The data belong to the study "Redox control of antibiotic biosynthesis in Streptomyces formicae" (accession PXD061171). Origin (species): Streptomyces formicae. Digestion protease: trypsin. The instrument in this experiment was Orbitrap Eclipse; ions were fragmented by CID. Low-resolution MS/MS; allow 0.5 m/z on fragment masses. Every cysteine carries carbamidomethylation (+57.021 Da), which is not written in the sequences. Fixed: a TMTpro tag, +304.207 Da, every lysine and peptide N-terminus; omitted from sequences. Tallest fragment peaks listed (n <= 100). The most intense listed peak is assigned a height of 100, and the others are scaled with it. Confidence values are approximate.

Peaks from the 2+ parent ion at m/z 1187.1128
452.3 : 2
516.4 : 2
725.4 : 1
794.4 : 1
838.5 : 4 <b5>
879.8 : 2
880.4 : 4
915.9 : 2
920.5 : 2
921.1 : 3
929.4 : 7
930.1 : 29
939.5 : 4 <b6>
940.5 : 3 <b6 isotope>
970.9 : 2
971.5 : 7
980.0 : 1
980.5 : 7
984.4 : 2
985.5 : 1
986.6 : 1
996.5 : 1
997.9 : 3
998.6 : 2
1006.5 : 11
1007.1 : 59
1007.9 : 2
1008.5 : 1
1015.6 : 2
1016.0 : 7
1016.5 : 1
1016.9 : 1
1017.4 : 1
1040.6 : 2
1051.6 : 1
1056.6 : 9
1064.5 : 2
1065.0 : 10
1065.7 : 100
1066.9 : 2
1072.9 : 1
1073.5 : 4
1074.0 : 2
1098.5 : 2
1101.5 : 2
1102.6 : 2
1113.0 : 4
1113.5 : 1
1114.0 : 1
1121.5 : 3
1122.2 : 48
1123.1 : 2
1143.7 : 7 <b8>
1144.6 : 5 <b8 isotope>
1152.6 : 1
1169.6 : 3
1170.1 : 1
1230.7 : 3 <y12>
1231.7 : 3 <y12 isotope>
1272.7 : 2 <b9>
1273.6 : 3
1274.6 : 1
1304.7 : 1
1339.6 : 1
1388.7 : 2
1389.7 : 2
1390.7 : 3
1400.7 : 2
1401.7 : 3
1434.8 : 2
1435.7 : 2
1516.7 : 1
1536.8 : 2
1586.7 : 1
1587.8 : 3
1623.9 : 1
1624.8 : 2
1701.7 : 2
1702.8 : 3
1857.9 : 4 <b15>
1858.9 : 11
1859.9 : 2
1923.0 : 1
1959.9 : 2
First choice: FGSELTGFEQDADGVTAVLL [probable, 90%]
Mass error: +1.6 ppm | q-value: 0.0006 | Protein's organism: Streptomyces formicae | Termini: one end was not made by the enzyme